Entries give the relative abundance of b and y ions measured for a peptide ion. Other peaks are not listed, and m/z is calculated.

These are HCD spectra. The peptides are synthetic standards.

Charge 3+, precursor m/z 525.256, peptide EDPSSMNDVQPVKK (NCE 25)
- 147.113	41 y1
- 236.168	41 y4(2+)
- 245.077	137 b2
- 275.208	27 y2
- 349.732	55 y6(2+)
- 464.267	55 y8(2+)
- 471.329	192 y4
- 529.787	110 y9(2+)
- 573.303	192 y10(2+)
- 599.388	55 y5
- 616.819	315 y11(2+)
- 665.345	999 y12(2+)
- 698.456	27 y6
- 722.859	27 y13(2+)
- 813.483	14 y7
- 927.526	27 y8

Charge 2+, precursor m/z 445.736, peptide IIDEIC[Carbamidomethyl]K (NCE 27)
- 147.113	20 y1
- 227.175	140 b2
- 307.143	210 y2
- 342.202	20 b3
- 389.194	10 y6(2+)
- 420.228	80 y3
- 471.245	10 b4
- 549.270	90 y4
- 664.297	999 y5
- 777.381	360 y6

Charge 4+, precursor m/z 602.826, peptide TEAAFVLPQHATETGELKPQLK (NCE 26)
- 147.113	35 y1
- 231.098	846 b2
- 302.135	329 b3
- 363.747	35 y6(2+)
- 373.172	141 b4
- 484.600	24 y13(3+)
- 485.308	82 y4
- 507.303	47 y9(2+)
- 520.240	35 b5
- 527.286	12 y14(3+)
- 559.637	470 y15(3+)
- 583.304	59 b11(2+)
- 597.332	353 y16(3+)
- 613.403	24 y5
- 619.309	35 b6
- 622.348	24 y11(2+)
- 630.355	223 y17(3+)
- 657.867	35 y12(2+)
- 679.377	681 y18(3+)
- 703.056	388 y19(3+)
- 726.396	118 y13(2+)
- 726.487	47 y6
- 726.735	881 y20(3+)
- 732.393	24 b7
- 769.750	47 y21(3+)
- 790.426	47 y14(2+)
- 838.952	999 y15(2+)
- 895.494	388 y16(2+)
- 912.551	24 y8
- 945.028	176 y17(2+)
- 1013.599	35 y9
- 1018.562	47 y18(2+)
- 1054.081	12 y19(2+)

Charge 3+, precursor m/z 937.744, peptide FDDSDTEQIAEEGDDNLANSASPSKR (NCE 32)
- 175.119	290 y1
- 263.103	549 b2
- 303.214	50 y2
- 366.704	30 y7(2+)
- 378.130	430 b3
- 390.246	40 y3
- 423.725	80 y8(2+)
- 459.244	100 y9(2+)
- 465.162	110 b4
- 487.299	759 y4
- 515.786	40 y10(2+)
- 572.807	120 y11(2+)
- 574.331	589 y5
- 580.189	190 b5
- 630.321	100 y12(2+)
- 645.368	330 y6
- 681.236	120 b6
- 687.834	40 y13(2+)
- 716.345	220 y14(2+)
- 732.400	470 y7
- 780.866	260 y15(2+)
- 810.279	120 b7
- 845.387	250 y16(2+)
- 846.443	849 y8
- 880.906	919 y17(2+)
- 917.480	999 y9
- 937.448	490 y18(2+)
- 1001.477	230 y19(2+)
- 1030.564	150 y10
- 1051.422	100 b9
- 1065.999	160 y20(2+)
- 1116.522	210 y21(2+)
- 1122.459	40 b10
- 1144.607	250 y11
- 1174.036	120 y22(2+)
- 1217.552	130 y23(2+)
- 1251.501	20 b11
- 1259.634	160 y12
- 1275.065	160 y24(2+)
- 1332.579	110 y25(2+)
- 1374.661	60 y13
- 1431.682	270 y14
- 1560.725	150 y15
- 1689.767	100 y16
- 1760.805	140 y17
- 1873.889	30 y18

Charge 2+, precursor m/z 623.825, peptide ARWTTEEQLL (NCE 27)
- 132.102	100 y1
- 228.146	30 b2
- 245.186	200 y2
- 373.185	20 b6(2+)
- 373.245	20 y3
- 437.706	160 b7(2+)
- 501.736	170 b8(2+)
- 515.273	70 b4
- 558.278	130 b9(2+)
- 616.320	100 b5
- 745.363	250 b6
- 874.405	290 b7
- 1002.464	999 b8
- 1115.548	160 b9

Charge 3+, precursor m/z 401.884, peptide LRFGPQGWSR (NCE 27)
- 175.119	70 y1
- 224.619	20 y3(2+)
- 237.645	40 b4(2+)
- 262.151	210 y2
- 270.192	110 b2
- 286.171	170 b5(2+)
- 350.200	50 b6(2+)
- 365.685	50 y6(2+)
- 378.711	20 b7(2+)
- 417.261	30 b3
- 448.230	200 y3
- 474.282	979 b4
- 505.252	999 y4
- 545.781	70 y9(2+)
- 571.335	20 b5
- 633.310	140 y5
- 699.394	50 b6
- 756.415	40 b7

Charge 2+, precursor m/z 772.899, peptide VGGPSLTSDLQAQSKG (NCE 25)
- 204.134	90 y2
- 214.119	40 b3
- 291.166	310 y3
- 311.171	20 b4
- 398.203	60 b5
- 419.225	190 y4
- 490.262	270 y5
- 511.287	340 b6
- 574.301	30 y11(2+)
- 612.335	90 b7
- 618.321	170 y6
- 666.344	559 y13(2+)
- 694.854	699 y14(2+)
- 723.365	230 y15(2+)
- 731.405	140 y7
- 735.383	40 b15(2+)
- 814.394	70 b9
- 846.432	120 y8
- 927.478	60 b10
- 933.464	450 y9
- 1034.511	999 y10
- 1055.537	110 b11
- 1126.574	70 b12
- 1147.595	190 y11
- 1234.627	70 y12
- 1254.632	110 b13

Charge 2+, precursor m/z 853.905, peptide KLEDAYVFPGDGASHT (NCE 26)
- 242.186	70 b2
- 257.124	200 y2
- 344.156	130 y3
- 371.229	110 b3
- 415.194	20 y4
- 472.215	240 y5
- 486.256	210 b4
- 557.293	150 b5
- 587.242	40 y6
- 644.263	80 y7
- 646.812	10 b12(2+)
- 720.356	220 b6
- 741.316	999 y8
- 794.376	180 b15(2+)
- 819.425	509 b7
- 888.385	649 y9
- 966.493	509 b8
- 987.453	220 y10
- 1063.546	20 b9
- 1120.567	10 b10
- 1150.516	150 y11
- 1221.553	90 y12
- 1235.594	90 b11
- 1336.580	50 y13
- 1363.653	30 b13
- 1450.685	30 b14
- 1465.623	30 y14

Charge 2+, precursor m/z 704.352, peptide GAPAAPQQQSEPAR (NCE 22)
- 226.119	20 b3
- 297.156	70 b4
- 343.209	60 y3
- 368.193	320 b5
- 520.760	160 y9(2+)
- 556.278	80 y10(2+)
- 559.283	20 y5
- 640.323	999 y12(2+)
- 687.342	20 y6
- 721.363	10 b8
- 815.401	20 y7
- 849.421	10 b9
- 943.459	10 y8
- 1040.512	490 y9
- 1065.496	40 b11
- 1111.549	70 y10
- 1182.586	20 y11

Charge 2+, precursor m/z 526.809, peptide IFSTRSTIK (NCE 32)
- 147.113	380 y1
- 260.197	50 y2
- 261.160	190 b2
- 348.192	20 b3
- 396.732	60 y7(2+)
- 448.277	20 y4
- 470.267	400 y8(2+)
- 604.378	20 y5
- 605.341	10 b5
- 692.373	20 b6
- 705.425	100 y6
- 792.457	999 y7
- 906.504	280 b8
- 939.526	619 y8

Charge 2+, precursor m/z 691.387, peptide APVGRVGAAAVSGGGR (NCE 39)
- 169.097	562 b2
- 175.119	437 y1
- 268.166	62 b3
- 325.187	125 b4
- 346.183	125 y4
- 390.230	125 b9(2+)
- 425.748	62 b10(2+)
- 433.215	187 y5
- 481.288	250 b5
- 532.284	125 y6
- 557.807	125 y13(2+)
- 603.321	187 y7
- 655.868	125 y15(2+)
- 674.358	312 y8
- 745.395	187 y9
- 779.452	187 b9
- 802.417	999 y10
- 850.489	500 b10
- 901.485	812 y11
- 949.558	187 b11
- 1036.590	125 b12
- 1207.654	125 b15